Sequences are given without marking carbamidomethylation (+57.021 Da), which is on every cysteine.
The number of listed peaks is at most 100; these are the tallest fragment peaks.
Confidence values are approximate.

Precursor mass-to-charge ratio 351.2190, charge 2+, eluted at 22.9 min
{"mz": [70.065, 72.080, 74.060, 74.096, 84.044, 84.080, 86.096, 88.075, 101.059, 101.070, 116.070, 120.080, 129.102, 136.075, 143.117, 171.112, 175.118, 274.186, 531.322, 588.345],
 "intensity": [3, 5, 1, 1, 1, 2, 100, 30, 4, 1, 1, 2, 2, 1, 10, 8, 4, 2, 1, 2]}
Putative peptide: LGGSIVR (50%)
Explained peaks: 72.080 imm(V); 86.096 imm(L/I); 143.117 a2; 171.112 b2; 175.118 y1; 274.186 y2; 531.322 y5; 588.345 y6

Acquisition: enzyme=trypsin. Fragmentation used: HCD.